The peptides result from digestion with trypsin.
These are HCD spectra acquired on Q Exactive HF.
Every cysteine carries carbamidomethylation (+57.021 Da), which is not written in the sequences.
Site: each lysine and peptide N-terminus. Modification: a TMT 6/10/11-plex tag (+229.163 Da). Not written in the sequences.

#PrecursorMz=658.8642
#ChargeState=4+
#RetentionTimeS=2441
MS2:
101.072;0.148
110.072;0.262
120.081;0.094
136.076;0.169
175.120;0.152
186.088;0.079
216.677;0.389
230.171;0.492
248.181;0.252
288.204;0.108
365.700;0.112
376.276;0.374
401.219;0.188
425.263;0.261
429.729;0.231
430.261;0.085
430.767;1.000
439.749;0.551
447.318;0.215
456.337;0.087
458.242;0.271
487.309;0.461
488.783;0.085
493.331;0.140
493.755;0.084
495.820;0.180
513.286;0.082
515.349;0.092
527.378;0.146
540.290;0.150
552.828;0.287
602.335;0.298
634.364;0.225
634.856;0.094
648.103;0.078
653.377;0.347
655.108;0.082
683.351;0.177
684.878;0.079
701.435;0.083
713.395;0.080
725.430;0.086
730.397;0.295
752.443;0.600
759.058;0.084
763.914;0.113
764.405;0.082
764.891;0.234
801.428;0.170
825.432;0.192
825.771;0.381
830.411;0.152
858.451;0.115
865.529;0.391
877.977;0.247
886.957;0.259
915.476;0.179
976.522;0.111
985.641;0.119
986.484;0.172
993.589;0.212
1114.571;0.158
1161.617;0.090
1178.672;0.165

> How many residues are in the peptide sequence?
Length: 16 residues.

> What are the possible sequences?
KGTDIMYTGTLDCWRK [0.99]

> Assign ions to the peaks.
376.28 y1 | 439.75 y4^2 | 683.35 y9^2 | 764.89 y10^2 | 830.41 y11^2 | 886.96 y12^2 | 430.77 b4^2 | 487.31 b5^2 | 552.83 b6^2 | 634.36 b7^2 | 684.88 b8^2 | 713.40 b9^2 | 763.91 b10^2 | 877.98 b12^2 | 515.35 y2-NH3 | 701.44 y3-NH3 | 986.48 y14-NH3^2 | 136.08 immonium Y | 230.17 intact tag